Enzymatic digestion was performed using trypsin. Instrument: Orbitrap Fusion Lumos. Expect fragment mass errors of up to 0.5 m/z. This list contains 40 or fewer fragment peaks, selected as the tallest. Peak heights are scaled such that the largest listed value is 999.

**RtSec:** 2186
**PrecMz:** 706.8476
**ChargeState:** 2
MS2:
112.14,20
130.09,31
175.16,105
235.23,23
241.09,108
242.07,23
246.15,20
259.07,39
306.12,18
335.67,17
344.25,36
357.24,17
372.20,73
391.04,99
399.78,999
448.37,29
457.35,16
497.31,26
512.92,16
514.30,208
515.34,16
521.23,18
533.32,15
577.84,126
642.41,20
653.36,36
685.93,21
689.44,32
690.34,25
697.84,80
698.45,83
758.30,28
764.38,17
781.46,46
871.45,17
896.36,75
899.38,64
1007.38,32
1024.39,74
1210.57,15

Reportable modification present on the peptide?
Yes, report acetylation on the N-terminus.

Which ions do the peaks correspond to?
y1	175.16
y2	246.15
y5	514.30
y7++	399.78
y10++	577.84
y11++	642.41
b1	130.09
b2	259.07
b3	372.20
b7	899.38
y5-NH3	497.31
y6-NH3	653.36
y7-NH3	781.46
y8-NH3	896.36
y8-H2O++	448.37
b2-H2O	241.09
a3	344.25
parent-H2O++	697.84
y5 13C	515.34

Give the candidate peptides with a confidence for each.
(+42.01)-SEIQDQRPGNAR (strong)

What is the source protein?
Uncharacterized protein (SPN3US_0039, G5DED2), residues 2 to 13.